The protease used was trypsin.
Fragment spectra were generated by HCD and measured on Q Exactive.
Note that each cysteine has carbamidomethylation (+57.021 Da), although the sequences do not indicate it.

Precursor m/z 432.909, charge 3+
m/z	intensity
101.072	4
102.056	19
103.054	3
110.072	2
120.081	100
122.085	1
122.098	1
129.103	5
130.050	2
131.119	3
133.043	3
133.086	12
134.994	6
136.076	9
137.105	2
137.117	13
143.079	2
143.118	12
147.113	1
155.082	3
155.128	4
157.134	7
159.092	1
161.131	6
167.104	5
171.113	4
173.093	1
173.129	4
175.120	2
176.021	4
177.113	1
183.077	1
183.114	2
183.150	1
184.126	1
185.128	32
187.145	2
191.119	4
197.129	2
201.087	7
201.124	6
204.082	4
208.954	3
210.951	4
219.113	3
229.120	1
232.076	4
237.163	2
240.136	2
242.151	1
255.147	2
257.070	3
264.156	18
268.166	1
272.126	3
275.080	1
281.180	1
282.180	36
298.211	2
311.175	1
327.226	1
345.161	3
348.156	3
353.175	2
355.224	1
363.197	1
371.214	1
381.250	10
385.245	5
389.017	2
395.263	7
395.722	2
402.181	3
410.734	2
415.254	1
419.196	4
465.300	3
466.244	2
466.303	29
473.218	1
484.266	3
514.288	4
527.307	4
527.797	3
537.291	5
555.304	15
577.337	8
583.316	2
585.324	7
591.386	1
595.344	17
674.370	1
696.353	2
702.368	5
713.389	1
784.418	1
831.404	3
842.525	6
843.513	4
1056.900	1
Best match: K[Label:13C(6)15N(2)]FAEAFEAIPR[Label:13C(6)15N(4)]
Probability correct: 99%
Modified residues: a heavy SILAC label on K1 and a heavy SILAC label on R11
Formula: C48[13C]12H91N9[15N]6O16
Monoisotopic mass: 1295.6993 Da
Measured neutral mass: 1295.705 Da
Order not fixed by the main ion series: K1-A3
Fragment assignments:
102.056 → immonium E
120.081 → immonium F
173.093 → int(AE-CO)
183.077 → int(AE-H2O)
185.128 → y1
191.119 → int(FA-CO)
201.087 → int(AE)
219.113 → int(FA)
272.126 → int(AEA)
282.180 → y2
327.226 → a3
348.156 → int(FAE)
355.224 → b3
363.197 → y6-NH3^2+
395.263 → y3
419.196 → int(FAEA)
466.303 → y4
484.266 → b4
527.307 → a5
537.291 → b5-H2O
555.304 → b5
577.337 → y5-H2O
595.344 → y5
702.368 → b6
831.404 → b7